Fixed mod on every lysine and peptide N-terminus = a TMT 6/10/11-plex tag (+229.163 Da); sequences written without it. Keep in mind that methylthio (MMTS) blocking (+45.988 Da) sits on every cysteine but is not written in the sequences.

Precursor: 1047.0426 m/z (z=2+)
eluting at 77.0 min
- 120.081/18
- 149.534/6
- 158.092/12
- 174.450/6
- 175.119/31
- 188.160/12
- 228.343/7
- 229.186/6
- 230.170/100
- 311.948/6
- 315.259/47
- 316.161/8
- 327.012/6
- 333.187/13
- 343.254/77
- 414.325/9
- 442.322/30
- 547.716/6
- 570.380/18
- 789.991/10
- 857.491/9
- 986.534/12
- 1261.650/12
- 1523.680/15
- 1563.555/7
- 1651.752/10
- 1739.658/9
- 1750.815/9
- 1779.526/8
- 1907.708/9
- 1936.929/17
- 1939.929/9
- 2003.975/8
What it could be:
#1 IVQSAEEFQEQLESAR: 99%
Monoisotopic mass: 2092.0640 Da
Precursor mass error: +3.2 ppm
Intensity explained: 73%
Bond coverage: 8 of 15
Species: Oryctolagus cuniculus
Observed mass: 2092.071 Da
Residues whose order the peaks leave open: S4-E6, F8-Q9, E10-E13, S14-A15
Fragment ions: y1 175.12; y3 333.19; y14 1651.75; y15 1750.82; b1 343.25; b2 442.32; b3 570.38; b6 857.49; b7 986.53; b9 1261.65; y1-NH3 158.09; y3-NH3 316.16; a1 315.26; a2 414.33; F immonium 120.08; cleaved tag 230.17

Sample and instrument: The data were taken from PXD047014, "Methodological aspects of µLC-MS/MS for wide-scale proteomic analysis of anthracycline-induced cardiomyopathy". Sample origin: Oryctolagus cuniculus. Proteolysis: trypsin. Data were collected with HCD fragmentation on Q Exactive.